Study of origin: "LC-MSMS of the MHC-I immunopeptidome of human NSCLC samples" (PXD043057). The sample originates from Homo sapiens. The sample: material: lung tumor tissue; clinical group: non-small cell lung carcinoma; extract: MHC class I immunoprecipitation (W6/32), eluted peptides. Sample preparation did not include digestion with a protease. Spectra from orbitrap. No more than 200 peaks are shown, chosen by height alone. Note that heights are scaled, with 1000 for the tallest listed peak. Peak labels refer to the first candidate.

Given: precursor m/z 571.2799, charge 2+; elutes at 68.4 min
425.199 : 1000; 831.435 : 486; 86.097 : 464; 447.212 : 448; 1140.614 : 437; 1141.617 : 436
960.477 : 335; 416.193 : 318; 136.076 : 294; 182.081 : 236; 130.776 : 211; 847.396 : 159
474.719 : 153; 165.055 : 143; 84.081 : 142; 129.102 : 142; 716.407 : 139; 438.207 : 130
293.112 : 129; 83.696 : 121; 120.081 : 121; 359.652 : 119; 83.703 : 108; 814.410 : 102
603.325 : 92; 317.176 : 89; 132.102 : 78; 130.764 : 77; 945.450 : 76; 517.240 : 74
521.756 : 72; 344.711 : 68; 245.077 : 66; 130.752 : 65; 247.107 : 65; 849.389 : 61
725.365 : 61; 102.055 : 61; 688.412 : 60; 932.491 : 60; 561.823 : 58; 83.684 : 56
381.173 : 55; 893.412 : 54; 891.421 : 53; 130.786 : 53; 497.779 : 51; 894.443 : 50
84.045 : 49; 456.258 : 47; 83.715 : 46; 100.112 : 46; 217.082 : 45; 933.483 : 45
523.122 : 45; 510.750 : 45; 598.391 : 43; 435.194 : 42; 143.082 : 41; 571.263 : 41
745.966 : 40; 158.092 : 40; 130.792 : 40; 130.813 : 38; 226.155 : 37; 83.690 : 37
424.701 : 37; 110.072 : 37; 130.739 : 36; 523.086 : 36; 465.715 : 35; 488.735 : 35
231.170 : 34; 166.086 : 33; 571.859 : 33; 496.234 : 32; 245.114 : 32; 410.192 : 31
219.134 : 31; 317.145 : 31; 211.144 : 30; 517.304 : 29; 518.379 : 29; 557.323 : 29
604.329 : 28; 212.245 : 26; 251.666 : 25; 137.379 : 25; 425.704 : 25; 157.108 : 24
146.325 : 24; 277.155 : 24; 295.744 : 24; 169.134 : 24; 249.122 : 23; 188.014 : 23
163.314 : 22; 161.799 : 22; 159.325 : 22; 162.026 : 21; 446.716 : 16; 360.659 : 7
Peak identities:
m/z 182.081: y_1
m/z 456.258: b_4
m/z 603.325: b_5
m/z 716.407: b_6
m/z 831.435: b_7
m/z 960.477: b_8
m/z 293.112: y_2-H2O
m/z 814.410: b_7-NH3
m/z 688.412: a_6
m/z 84.045: imm E-H2O
m/z 86.097: imm L/I
m/z 102.055: imm E
m/z 120.081: imm F
m/z 136.076: imm Y
m/z 604.329: b_5 13C
Matches: {"LARDFLDEY": "probable"}
Mods: none | Precursor error: +0.1 ppm | Cleavages seen: 5 of 8 | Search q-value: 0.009 | Precursor neutral mass: 1140.545 Da